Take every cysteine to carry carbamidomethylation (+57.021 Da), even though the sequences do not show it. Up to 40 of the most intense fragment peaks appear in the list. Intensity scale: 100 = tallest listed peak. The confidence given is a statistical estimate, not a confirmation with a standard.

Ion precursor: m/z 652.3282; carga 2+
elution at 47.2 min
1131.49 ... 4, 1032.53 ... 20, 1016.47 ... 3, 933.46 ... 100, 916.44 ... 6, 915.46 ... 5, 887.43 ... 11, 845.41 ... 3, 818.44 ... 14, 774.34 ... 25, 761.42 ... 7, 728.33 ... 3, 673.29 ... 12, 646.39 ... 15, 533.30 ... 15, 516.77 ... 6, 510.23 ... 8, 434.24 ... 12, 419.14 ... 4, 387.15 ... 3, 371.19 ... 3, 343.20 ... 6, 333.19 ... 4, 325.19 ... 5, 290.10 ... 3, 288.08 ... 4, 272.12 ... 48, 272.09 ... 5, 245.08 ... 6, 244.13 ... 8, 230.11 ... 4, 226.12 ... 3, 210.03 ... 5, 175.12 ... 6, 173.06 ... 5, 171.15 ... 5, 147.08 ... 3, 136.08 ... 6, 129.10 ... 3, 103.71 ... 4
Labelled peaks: 175.12 [y_1 +R]; 333.19 [y_3 +AS]; 434.24 [y_4 +T]; 533.30 [y_5 +V]; 646.39 [y_6 +I]; 761.42 [y_7 +D]; 818.44 [y_8 +G]; 933.46 [y_9 +D]; 1032.53 [y_10 +V]; 516.77 [y_10++]; 173.06 [b_2 +GD]; 272.12 [b_3 +V]; 371.19 [b_4 +V]; 915.46 [y_9-H2O]; 916.44 [y_9-NH3]; 244.13 [a_3]; 343.20 [a_4]; 288.08 [internal DGD]; 387.15 [internal VDGD]
Best candidate: GDVVDGDIVTASR (confidence 99%)
Mods: none; Molecular formula: C53H90N16O22; Share of listed intensity explained: 70%; Bonds covered: 10 of 12; Taxon: Segatella baroniae; Measured neutral mass: 1302.642 Da; Order not fixed by the main ion series: G1-D2, A11-S12

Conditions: Species: Segatella baroniae B14. Sample conditions: strain: B14; material: cells; medium: M2-B. Peptides were produced with trypsin as the protease. Instrument = Q Exactive HF; fragmentation = HCD.